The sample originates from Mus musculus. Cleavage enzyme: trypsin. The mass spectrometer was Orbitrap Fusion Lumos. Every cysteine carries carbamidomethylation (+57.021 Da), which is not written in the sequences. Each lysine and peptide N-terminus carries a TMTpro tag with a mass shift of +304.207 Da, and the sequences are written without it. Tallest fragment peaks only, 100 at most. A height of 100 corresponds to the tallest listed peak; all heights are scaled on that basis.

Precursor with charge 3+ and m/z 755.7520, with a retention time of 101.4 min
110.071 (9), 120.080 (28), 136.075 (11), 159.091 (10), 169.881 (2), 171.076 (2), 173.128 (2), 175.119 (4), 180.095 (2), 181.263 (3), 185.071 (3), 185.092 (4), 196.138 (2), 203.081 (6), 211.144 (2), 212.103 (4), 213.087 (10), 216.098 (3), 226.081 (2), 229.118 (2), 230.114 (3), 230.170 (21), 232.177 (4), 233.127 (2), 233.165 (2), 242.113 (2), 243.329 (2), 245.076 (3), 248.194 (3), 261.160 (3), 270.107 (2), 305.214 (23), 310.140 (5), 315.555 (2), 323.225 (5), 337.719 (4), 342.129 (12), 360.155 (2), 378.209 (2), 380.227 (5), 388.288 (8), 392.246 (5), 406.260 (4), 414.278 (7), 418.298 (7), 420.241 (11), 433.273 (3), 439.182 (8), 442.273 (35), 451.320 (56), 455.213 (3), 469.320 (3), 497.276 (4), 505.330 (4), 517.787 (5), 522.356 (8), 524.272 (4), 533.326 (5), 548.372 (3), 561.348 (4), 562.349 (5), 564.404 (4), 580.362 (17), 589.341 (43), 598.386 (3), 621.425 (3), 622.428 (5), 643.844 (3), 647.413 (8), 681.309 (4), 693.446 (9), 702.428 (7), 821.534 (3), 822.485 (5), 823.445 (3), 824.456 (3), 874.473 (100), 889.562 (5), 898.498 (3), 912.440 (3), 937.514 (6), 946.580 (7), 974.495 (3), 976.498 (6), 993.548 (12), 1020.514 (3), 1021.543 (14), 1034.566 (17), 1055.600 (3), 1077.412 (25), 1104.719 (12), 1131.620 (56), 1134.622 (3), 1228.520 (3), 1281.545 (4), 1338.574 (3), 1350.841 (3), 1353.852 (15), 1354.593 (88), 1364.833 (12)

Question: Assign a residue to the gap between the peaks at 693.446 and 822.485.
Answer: The residue mass of glutamate (E) is 129.043, which matches the gap of 129.039.

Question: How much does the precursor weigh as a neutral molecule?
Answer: Applying (m/z − 1.00728) × 3 yields 2264.234 Da.

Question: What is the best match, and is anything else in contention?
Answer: HFIGDFLPPDELEK
Confidence: very strong
Also possible: none close

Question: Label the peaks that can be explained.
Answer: 110.071 is immonium H, 120.080 is immonium F, 185.092 is PD-CO internal, 211.144 is LP internal, 213.087 is PD internal, 233.165 is FI-CO internal, 245.076 is DE internal, 261.160 is FI internal, 305.214 is cleaved tag, 310.140 is PPD internal, 342.129 is PDE internal, 380.227 is b4^2+, 414.278 is a1, 439.182 is PPDE internal, 442.273 is b1, 451.320 is y1, 455.213 is PDEL internal, 517.787 is y6^2+, 561.348 is a2, 562.349 is y2-H2O, 580.362 is y2, 589.341 is b2, 681.309 is PPDELE internal, 693.446 is y3, 702.428 is b3, 822.485 is y4, 874.473 is b5, 937.514 is y5, 993.548 is a6, 1021.543 is b6, 1034.566 is y6, 1131.620 is y7, 1134.622 is b7

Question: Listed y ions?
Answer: y1, y2, y3, y4, y5, y6 and y7.